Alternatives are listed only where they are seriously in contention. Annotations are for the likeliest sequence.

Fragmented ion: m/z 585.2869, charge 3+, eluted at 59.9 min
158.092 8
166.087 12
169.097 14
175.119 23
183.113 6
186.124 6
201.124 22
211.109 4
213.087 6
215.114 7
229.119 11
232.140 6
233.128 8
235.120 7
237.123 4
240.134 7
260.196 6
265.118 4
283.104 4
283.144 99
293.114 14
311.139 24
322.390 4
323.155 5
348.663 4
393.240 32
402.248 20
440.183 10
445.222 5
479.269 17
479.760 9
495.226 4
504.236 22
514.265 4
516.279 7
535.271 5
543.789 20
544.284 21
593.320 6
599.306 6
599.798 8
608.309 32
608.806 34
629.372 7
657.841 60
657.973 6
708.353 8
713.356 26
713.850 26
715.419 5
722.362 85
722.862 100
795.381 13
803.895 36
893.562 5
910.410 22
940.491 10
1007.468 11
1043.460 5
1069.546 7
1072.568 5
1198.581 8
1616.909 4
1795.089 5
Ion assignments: 175.119 is y1 +R; 232.140 is y2 +G; 402.248 is y4 +AV; 629.372 is y6 +LN; 393.240 is y7++ +R; 479.269 is y9++ +GD; 543.789 is y10++ +E; 608.309 is y11++ +E; 657.841 is y12++ +V; 722.362 is y13++ +E; 803.895 is y14++ +Y; 311.139 is b2 +FY; 440.183 is b3 +E; 158.092 is y1-NH3; 215.114 is y2-NH3; 940.491 is y9-NH3; 1069.546 is y10-NH3; 535.271 is y10-NH3++; 1198.581 is y11-NH3; 599.306 is y11-H2O++; 599.798 is y11-NH3++; 713.356 is y13-H2O++; 713.850 is y13-NH3++; 795.381 is y14-NH3++; 283.144 is a2; 201.124 is int EV-CO; 211.109 is int EV-H2O; 229.119 is int EV; 265.118 is int YE-CO; 293.114 is int YE; 608.806 is y11++ M+1; 722.862 is y13++ M+1
Peptide matches:
#1 FYEVEEGDRLNAVGR | 99%
PTMs: none
Molecular formula: C76H116N22O26
Calculated monoisotopic mass: 1752.8431 Da
Error: -2.4 ppm
Bond coverage: 11 of 14
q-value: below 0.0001
Organism: Cupriavidus metallidurans

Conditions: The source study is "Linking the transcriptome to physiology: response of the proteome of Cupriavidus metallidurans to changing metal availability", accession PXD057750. Sampled organism(s): Cupriavidus metallidurans CH34. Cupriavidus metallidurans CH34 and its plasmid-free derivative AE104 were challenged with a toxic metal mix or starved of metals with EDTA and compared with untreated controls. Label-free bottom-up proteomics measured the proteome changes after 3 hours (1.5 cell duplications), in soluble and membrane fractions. Sample conditions: medium: Tris-buffered mineral salt medium with sodium gluconate. Digestion protease: trypsin. These are HCD spectra acquired on Orbitrap Exploris 480.